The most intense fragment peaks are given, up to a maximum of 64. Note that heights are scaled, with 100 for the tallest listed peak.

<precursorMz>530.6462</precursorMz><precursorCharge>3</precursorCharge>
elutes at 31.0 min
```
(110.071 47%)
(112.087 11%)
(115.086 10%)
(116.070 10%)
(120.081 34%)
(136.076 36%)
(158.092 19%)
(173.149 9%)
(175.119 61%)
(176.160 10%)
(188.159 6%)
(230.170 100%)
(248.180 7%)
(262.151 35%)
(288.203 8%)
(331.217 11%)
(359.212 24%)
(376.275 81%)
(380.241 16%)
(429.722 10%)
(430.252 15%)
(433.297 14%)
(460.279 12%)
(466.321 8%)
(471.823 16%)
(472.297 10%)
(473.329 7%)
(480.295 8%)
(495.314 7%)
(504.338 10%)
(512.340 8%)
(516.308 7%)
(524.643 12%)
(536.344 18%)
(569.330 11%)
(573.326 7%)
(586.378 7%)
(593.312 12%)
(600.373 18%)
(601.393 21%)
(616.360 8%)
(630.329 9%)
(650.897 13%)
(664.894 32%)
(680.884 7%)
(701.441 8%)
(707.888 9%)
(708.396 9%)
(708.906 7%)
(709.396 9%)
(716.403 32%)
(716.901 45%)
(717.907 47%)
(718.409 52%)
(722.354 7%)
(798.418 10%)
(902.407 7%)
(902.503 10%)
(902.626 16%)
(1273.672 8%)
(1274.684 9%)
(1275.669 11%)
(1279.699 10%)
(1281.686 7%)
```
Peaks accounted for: 230.170 = intact tag | 175.119 = y1 | 262.151 = y2 | 664.894 = b7++ | 359.212 = b1 | 158.092 = y1-NH3 | 600.373 = b6++ | 536.344 = b5++ | 471.823 = b4++ | 524.643 = p-H2O+++ | 331.217 = a1 | 112.087 = immonium R-NH3 | 472.297 = b2 | 616.360 = y8++
Top candidate: [TMT6plex]-EILK[TMT6plex]EQESR (secure, 99%)
Calculated mass: 1588.9190 Da | Precursor error: -1.4 ppm | Explained intensity: 32% | Protein: Parkinson disease protein 7 homolog (Park7, Q99LX0) | Order not fixed by the main ion series: L3-K4

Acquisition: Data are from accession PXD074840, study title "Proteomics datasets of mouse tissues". The sample derives from Mus musculus. Recorded for this sample: strain: C57BL/6N; sex: male and female mixed in TMT set. Peptides were produced with trypsin as the protease. Instrument = Orbitrap Exploris 240; fragmentation = HCD.